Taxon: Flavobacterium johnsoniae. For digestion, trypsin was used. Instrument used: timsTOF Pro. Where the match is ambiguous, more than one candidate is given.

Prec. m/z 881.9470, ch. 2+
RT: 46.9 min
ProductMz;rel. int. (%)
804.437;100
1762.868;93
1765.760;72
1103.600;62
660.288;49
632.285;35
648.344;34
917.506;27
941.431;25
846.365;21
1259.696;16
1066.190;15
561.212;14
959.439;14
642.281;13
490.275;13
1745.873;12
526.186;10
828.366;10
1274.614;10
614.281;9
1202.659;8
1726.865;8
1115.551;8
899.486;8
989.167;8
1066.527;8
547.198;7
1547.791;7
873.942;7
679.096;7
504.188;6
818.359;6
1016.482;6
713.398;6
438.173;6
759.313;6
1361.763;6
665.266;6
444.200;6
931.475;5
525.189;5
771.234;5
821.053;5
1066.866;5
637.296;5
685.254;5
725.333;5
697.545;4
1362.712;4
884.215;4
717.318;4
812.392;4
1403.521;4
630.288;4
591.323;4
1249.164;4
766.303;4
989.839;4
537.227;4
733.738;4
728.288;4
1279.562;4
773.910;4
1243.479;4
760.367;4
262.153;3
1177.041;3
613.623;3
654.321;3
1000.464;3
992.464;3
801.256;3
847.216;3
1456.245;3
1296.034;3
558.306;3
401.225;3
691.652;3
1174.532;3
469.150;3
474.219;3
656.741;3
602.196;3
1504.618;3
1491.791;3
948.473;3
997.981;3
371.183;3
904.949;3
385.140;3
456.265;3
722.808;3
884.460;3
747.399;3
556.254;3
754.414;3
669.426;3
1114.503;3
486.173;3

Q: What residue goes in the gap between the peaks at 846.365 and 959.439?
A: The gap equals 113.074 and corresponds to leucine or isoleucine (L/I), which has a residue mass of 113.084.

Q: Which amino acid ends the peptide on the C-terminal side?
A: Arginine, symbol R.

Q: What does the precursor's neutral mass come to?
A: The expression (m/z − 1.00728) × 2 evaluates to 1761.879 Da.

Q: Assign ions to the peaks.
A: {"y4+": 490.275, "y5+": 591.323, "y6+": 648.344, "y8+": 804.437, "y9+": 917.506, "y10+": 1103.600, "y11+": 1202.659, "y12+": 1259.696, "y15++": 773.910, "b5+": 504.188, "b6+": 561.212, "b7+": 660.288, "b8+": 846.365, "b9+": 959.439, "b10+": 1016.482, "b11+": 1115.551, "b4-H2O+": 385.140, "b7-H2O+": 642.281, "b8-H2O+": 828.366, "b9-H2O+": 941.431, "a7+": 632.285, "prec+": 1762.868}

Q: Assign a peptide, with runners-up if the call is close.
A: {"SEGETGVWLGVGTPFAR": "near certain, 99%"}

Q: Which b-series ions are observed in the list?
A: b5, b6, b7, b8, b9, b10 and b11.

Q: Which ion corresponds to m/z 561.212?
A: It is b6+ at m/z 561.212: the first 6 residues (SEGETG), charge 1+.

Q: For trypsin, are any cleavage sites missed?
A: Zero.

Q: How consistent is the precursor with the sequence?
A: We calculate m/z 881.9416, so the error is +6.2 ppm.